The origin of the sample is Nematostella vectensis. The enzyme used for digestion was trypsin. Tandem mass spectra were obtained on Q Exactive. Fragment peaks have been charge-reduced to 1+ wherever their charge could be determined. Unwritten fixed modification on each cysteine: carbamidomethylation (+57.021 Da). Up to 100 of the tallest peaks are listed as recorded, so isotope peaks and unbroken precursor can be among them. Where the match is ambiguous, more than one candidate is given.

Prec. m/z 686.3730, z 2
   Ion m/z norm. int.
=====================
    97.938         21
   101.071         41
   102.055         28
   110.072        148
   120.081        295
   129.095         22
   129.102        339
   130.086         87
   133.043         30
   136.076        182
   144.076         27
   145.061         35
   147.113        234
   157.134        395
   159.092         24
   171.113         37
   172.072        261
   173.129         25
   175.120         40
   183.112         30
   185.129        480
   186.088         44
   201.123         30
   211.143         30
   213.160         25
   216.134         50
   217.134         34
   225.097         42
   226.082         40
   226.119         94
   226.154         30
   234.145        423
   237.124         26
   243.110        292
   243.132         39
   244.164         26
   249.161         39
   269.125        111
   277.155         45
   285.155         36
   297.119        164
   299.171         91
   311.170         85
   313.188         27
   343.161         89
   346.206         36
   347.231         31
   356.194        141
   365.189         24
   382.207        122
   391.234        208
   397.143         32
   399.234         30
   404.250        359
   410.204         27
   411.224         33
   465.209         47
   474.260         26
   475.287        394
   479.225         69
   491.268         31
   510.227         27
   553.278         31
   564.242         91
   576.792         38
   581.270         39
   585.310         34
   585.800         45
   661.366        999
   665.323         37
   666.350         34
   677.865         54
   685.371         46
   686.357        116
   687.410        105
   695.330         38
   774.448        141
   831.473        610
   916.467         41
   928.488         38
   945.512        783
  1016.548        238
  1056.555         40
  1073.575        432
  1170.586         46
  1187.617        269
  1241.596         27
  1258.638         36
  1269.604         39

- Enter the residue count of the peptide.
  Length: 14 residues.

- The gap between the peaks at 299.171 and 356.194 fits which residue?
  Observed 57.023, residue mass 57.021, matched to glycine (G).

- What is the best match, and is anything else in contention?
  LANGANGIWAGLSK
Certainty: firm
Other candidates: nothing close

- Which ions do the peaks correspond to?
  m/z 129.102: y1-H2O
m/z 130.086: y1-NH3
m/z 144.076: internal NG-CO
m/z 147.113: y1
m/z 157.134: a2
m/z 159.092: imm W
m/z 171.113: internal GI
m/z 172.072: internal NG
m/z 173.129: internal LS-CO
m/z 183.112: internal LS-H2O
m/z 185.129: b2
m/z 186.088: internal AN
m/z 201.123: internal LS
m/z 216.134: y2-H2O
m/z 234.145: y2
m/z 243.110: internal ANG
m/z 285.155: internal NGI
m/z 299.171: b3
m/z 347.231: y3
m/z 356.194: b4
m/z 404.250: y4
m/z 410.204: b5-NH3
m/z 475.287: y5
m/z 581.270: b7-NH3
m/z 585.310: y12-H2O^2+
m/z 585.800: y12-NH3^2+
m/z 661.366: y6
m/z 677.865: prec-NH3^2+
m/z 774.448: y7
m/z 831.473: y8
m/z 928.488: y9-NH3
m/z 945.512: y9
m/z 1016.548: y10
m/z 1056.555: y11-NH3
m/z 1073.575: y11
m/z 1170.586: y12-NH3
m/z 1187.617: y12

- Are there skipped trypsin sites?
  None present.